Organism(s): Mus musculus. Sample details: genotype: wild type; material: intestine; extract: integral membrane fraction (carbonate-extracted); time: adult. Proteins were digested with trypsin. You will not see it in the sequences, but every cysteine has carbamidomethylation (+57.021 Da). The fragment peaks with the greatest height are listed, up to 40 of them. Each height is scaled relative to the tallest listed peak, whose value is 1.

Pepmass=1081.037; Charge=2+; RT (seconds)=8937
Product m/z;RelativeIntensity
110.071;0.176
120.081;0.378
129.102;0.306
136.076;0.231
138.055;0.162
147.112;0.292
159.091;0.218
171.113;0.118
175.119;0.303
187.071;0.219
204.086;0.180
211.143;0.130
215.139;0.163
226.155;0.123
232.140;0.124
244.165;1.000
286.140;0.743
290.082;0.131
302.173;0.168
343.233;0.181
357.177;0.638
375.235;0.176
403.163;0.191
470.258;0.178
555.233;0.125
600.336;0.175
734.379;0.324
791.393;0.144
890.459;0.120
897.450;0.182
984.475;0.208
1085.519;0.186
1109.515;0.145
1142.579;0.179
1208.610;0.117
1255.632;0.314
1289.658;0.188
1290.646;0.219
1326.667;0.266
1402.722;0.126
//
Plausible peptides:
- DAVALCELFNWLEQEVPK (firm)
Calculated mass: 2160.0561 Da; Bond coverage: 11 of 17; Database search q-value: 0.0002; Protein match: Xaa-Pro aminopeptidase 1 (Xpnpep1, Q6P1B1); Position in protein: 337-354; Observed mass: 2160.059 Da
Peak assignments:
  244.165 y2
  286.140 b3
  357.177 b4
  120.081 immonium F
  129.102 y1-H2O
  147.112 y1
  187.071 b2
  159.091 immonium W
  403.163 internal-LCE
  1289.658 y10
  343.233 y3
  1142.579 y9
  470.258 b5
  600.336 y5
  290.082 internal-CE
  1402.722 y11
  226.155 y2-H2O
  171.113 internal-AV